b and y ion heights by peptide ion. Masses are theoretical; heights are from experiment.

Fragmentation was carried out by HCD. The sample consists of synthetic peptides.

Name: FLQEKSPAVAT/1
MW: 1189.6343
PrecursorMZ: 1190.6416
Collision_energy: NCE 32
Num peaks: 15
261.160 130 b2
389.218 420 b3
458.261 140 y5
518.261 390 b4
545.293 60 y6
646.356 220 b5
673.388 140 y7
733.388 999 b6
802.430 50 y8
830.441 50 b7
901.478 120 b8
930.489 20 y9
1000.546 230 b9
1043.573 30 y10
1071.583 170 b10

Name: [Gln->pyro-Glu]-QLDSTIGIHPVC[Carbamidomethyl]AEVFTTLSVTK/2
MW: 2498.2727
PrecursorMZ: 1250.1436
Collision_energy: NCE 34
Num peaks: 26
147.113 509 y1
225.123 140 b2
248.160 999 y2
340.150 460 b3
347.229 290 y3
427.182 290 b4
434.261 869 y4
528.230 310 b5
547.345 330 y5
641.314 390 b6
648.393 300 y6
698.336 739 b7
749.440 290 y7
802.393 260 b15^2
811.420 230 b8
844.937 490 y15^2
896.509 320 y8
948.479 859 b9
995.577 170 y9
1045.531 190 b10
1144.600 490 b11
1375.667 230 b13
1504.710 809 b14
1551.809 989 y14
1603.778 819 b15
1688.868 260 y15

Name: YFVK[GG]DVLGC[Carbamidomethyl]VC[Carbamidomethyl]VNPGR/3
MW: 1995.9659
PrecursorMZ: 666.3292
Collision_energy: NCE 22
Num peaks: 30
175.119 40 y1
311.139 500 b2
329.193 210 y3
351.671 190 y6^2
401.205 190 y7^2
410.207 130 b3
443.236 340 y4
481.221 160 y8^2
490.266 50 b7^2
509.731 210 y9^2
542.305 330 y5
566.273 190 y10^2
598.792 160 b9^2
648.326 150 b10^2
652.345 70 b4
673.321 50 y12^2
702.335 739 y6
728.342 80 b11^2
767.372 50 b5
794.390 390 y13^2
801.404 290 y7
843.924 999 y14^2
866.441 130 b6
917.459 130 y15^2
961.434 110 y8
979.525 280 b7
1018.456 300 y9
1036.546 130 b8
1196.577 130 b9
1295.645 90 b10

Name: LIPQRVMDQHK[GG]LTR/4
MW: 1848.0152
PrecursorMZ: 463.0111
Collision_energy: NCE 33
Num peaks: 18
175.119 70 y1
227.175 80 b2
276.167 60 y2
384.727 100 y5^2
389.251 160 y3
448.757 60 y6^2
506.270 10 y7^2
509.272 50 y11^3
541.623 999 y12^3
571.790 10 y8^2
579.318 10 y13^3
621.325 20 y9^2
631.389 210 y4
699.375 30 y10^2
763.404 50 y11^2
768.448 50 y5
811.931 20 y12^2
896.506 10 y6

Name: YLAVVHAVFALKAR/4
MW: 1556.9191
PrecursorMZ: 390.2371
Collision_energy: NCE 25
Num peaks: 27
175.119 40 y1
187.629 20 y3^2
244.171 40 y4^2
246.156 100 y2
277.155 120 b2
279.690 40 y5^2
338.207 250 y9^3
348.192 20 b3
353.224 100 y6^2
371.229 500 y10^3
374.251 210 y3
402.758 30 y7^2
404.252 250 y11^3
427.931 999 y12^3
438.277 240 y8^2
465.626 240 y13^3
487.335 140 y4
506.806 869 y9^2
556.340 599 y10^2
558.372 130 y5
605.875 290 y11^2
641.393 210 y12^2
705.441 190 y6
804.509 150 y7
875.546 230 y8
1000.561 10 b9
1012.605 20 y9